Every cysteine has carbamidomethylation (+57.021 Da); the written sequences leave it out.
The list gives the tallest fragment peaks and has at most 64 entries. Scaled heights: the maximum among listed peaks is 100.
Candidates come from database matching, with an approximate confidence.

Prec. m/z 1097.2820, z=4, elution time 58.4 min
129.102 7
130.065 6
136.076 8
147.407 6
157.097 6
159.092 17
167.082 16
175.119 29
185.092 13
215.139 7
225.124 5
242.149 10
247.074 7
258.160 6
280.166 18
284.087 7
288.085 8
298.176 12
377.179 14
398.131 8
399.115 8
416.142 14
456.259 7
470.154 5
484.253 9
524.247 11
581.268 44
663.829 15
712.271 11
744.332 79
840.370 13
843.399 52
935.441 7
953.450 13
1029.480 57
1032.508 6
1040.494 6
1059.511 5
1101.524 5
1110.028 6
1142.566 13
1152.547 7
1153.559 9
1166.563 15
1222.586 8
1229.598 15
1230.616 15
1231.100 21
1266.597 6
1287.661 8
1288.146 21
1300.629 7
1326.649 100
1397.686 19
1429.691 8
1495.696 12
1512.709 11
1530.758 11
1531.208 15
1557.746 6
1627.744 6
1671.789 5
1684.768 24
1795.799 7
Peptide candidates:
#1 MDAQEHKISLFEGANFKGNTIEIQGDDAPSLWVYGFSDR (confidence 99%)
PTMs: none | Calculated monoisotopic mass: 4385.0699 Da | Matched intensity: 84% | Bonds covered: 28 of 38 | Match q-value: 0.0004 | Source protein: Beta-crystallin B1 (CRYBB1, P53674) | Position in protein: 144-182 | Species: Homo sapiens | Neutral mass: 4385.099 Da
Explained peaks: y11 (1326.649), y6 (744.332), y8 (1029.480), y7 (843.399), y5 (581.268), y1 (175.119), y15 (1684.768), b22^2+ (1231.100), y12 (1397.686), internal PSL-18 (280.166), W immonium (159.092), internal PS-18 (167.082), b21^2+ (1166.563), y10 (1229.598), y11^2+ (663.829), y3 (377.179), internal QGDD (416.142), internal PS (185.092), y9 (1142.566), b8 (953.450), b7 (840.370), internal PSL (298.176), y13-17 (1495.696), y4 (524.247), b6 (712.271), y13 (1512.709), internal IQ (242.149), b10 (1153.559), internal PSLW (484.253), b12 (1429.691), internal GDD (288.085), b22-17^2+ (1222.586), Y immonium (136.076), internal TI (215.139), b8-18 (935.441), y16-17 (1795.799), b11 (1300.629), b2 (247.074), y14 (1627.744), b14 (1557.746), b9 (1040.494), internal PS-28 (157.097), b20^2+ (1110.028), b20-17^2+ (1101.524), b19^2+ (1059.511), b15 (1671.789)

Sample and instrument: Species: Homo sapiens. Proteins were proteolysed with trypsin. Spectra were recorded on Q Exactive using HCD fragmentation.